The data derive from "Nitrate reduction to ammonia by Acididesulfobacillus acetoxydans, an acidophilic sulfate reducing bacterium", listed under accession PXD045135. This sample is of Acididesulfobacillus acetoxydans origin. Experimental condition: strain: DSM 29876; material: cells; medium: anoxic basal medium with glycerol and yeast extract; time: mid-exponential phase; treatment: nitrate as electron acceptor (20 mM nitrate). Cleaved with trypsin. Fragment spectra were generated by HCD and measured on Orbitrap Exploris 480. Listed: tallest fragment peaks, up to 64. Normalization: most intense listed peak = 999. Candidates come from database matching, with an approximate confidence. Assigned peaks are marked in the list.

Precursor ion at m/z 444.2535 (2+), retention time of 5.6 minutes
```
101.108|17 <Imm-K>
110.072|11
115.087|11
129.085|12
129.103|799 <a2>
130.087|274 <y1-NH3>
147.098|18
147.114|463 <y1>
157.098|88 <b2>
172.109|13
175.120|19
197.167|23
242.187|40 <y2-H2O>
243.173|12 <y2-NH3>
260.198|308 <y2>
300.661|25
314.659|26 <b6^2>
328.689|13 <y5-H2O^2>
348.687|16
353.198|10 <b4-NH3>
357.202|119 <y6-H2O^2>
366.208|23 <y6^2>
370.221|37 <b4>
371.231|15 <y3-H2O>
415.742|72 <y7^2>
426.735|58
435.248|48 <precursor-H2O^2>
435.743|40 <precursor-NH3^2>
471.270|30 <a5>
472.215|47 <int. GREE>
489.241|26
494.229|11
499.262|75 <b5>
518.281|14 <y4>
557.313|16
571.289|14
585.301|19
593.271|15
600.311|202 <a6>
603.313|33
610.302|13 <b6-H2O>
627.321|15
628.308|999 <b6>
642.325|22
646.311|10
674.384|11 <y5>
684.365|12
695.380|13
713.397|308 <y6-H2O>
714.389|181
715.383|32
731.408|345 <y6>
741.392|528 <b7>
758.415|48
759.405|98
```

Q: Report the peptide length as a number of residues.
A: It has 8 residues.

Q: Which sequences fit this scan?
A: GVGREELK
Conf.: confident, 99%